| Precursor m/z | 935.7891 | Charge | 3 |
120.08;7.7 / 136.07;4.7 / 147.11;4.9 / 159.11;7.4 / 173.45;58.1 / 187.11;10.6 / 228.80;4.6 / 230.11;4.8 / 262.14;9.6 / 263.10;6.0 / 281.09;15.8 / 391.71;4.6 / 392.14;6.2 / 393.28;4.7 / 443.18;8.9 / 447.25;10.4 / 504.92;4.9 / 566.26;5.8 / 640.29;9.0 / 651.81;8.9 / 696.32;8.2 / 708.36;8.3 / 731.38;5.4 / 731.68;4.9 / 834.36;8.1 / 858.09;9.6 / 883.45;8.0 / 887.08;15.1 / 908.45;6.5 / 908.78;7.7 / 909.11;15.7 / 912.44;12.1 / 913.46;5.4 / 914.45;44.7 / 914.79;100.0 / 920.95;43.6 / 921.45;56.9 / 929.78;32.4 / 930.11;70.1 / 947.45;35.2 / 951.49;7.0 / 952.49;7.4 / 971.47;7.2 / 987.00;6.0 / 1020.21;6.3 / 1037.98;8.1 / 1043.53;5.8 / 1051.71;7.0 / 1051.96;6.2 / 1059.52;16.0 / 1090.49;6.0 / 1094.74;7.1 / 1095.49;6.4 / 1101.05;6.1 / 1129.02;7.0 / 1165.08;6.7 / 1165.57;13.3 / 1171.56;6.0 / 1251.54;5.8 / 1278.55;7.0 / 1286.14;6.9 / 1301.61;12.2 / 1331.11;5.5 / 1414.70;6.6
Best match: SM(ox)GGKEDLIW(ox)ELLNQAQEHFGKDK (likely)
Precursor neutral mass: 2804.345 Da
Interpreted peaks: parent-CH4SO+++ iso1 at 914.79 | parent-NH3+++ at 930.11 | y15-NH3++ at 921.45 | parent-CH4SO+++ at 914.45 | y15-H2O++ at 920.95 | b9 at 947.45 | parent-H2O+++ at 929.78 | y9 at 1059.52 | y11 at 1301.61 | y3-NH3++ at 187.11 | y4 at 447.25 | y2 at 262.14 | b12++ at 696.32 | b18++ at 1037.98 | b8 at 834.36 | b9-CH4SO at 883.45 | imm F at 120.08 | b11 at 1278.55 | y22++ at 1286.14 | y19++ at 1165.08 | y12 at 1414.70 | b10-H2O++ at 566.26 | y6 at 731.38 | y1 at 147.11

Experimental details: Thiorhodamine-coupled holo-transferrin in D2O PBS ± 5 mM biocytin-hydrazide, illuminated at 590 nm for 15 min or kept dark; trypsin digest, C18 cleanup; nanoLC C18 reversed phase, Orbitrap DDA, HCD; open modification search. Sample details: organism: Homo sapiens; material: purified holo-transferrin coupled to thiorhodamine singlet oxygen generator; biocytin-hydrazide: 5 mM; method: nanoLC reversed phase C18, Orbitrap Fusion Lumos, data-dependent acquisition. Proteins were subjected to digestion with trypsin. The experiment used HCD for fragmentation.